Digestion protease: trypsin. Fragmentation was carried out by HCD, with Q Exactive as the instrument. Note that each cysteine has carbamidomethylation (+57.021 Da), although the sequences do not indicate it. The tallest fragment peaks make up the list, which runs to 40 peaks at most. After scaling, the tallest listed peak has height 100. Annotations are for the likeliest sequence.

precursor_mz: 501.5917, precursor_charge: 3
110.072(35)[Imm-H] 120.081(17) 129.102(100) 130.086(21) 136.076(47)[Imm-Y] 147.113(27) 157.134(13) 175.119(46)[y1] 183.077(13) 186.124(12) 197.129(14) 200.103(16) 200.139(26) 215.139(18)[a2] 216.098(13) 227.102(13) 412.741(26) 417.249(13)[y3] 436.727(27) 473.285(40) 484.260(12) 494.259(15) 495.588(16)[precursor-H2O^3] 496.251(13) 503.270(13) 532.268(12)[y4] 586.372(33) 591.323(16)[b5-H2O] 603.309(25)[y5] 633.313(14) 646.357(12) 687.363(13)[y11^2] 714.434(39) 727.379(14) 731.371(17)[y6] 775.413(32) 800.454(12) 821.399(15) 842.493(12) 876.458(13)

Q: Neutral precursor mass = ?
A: 1501.753 Da, which is the difference m/z − 1.00728 multiplied by 3.

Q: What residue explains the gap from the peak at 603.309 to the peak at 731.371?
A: Subtraction gives 128.062, which matches the residue mass of glutamine (Q) (128.059).

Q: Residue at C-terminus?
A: That is arginine (R).

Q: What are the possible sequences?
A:
#1 ELKTHYQADIER - almost certain